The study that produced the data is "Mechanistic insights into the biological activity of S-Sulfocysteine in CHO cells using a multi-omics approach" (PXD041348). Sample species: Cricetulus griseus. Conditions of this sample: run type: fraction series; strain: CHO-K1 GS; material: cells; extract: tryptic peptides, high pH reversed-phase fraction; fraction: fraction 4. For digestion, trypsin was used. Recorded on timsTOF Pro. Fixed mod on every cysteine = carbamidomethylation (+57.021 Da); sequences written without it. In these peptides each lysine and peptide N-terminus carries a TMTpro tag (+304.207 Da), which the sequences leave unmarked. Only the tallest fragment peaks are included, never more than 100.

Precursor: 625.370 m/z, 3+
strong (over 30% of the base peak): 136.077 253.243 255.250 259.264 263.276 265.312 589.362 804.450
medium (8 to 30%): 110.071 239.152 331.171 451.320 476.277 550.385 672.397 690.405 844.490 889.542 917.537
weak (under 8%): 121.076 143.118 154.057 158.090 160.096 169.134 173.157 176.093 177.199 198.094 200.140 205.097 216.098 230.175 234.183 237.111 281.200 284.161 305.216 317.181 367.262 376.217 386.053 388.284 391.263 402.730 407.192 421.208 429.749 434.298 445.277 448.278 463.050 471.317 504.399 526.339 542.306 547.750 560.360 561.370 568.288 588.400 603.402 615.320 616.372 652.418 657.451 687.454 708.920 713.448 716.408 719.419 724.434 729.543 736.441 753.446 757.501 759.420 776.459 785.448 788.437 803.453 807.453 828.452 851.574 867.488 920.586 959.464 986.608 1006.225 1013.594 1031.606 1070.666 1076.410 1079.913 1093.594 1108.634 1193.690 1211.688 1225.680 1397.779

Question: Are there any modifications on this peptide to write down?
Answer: No modification to report.

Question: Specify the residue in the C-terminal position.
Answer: Lysine (K)

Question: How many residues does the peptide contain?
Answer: 11 amino acid residues.

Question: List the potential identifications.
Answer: NGITNLLMYVK
Estimated confidence: 99%
Other candidates: none close

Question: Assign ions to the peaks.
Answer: y1 451.320, y2 550.385, y3 713.448, y4 844.490, y6 1070.666, b2 476.277, b3 589.362, b4 690.405, b5 804.450, b6 917.537, y1-NH3 434.298, y10-H2O++ 719.419, b4-H2O 672.397, b7-NH3 1013.594, a1 391.263, a2 448.278, a3 561.370, a5 776.459, a6 889.542, imm. Y 136.077, tag ion 305.216

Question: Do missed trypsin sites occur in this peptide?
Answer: It has none.